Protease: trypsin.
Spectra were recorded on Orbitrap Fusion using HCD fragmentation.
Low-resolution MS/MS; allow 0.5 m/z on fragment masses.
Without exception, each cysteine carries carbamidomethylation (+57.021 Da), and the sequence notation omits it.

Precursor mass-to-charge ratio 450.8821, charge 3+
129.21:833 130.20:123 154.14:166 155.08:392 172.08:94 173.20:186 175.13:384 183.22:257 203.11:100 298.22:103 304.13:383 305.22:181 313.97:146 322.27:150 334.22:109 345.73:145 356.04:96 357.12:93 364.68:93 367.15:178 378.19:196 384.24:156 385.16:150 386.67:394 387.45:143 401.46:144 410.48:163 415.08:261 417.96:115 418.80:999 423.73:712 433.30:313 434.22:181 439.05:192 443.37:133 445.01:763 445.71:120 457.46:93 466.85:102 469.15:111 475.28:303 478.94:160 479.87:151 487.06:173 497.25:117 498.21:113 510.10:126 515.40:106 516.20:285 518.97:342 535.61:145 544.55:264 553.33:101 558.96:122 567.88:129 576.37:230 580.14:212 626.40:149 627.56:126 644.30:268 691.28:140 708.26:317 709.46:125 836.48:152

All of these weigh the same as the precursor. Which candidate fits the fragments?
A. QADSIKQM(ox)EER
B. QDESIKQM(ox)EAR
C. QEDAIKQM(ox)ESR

Pick A, QADSIKQM(ox)EER.

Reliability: very strong
What each peak is: 175.13 = y1+, 304.13 = y2+, 433.30 = y3+, 580.14 = y4+, 708.26 = y5+, 418.80 = y6++, 475.28 = y7++, 518.97 = y8++, 576.37 = y9++, 322.27 = b6++, 386.67 = b7++, 497.25 = b5-H2O+, 172.08 = a2+, 445.01 = prec-H2O+++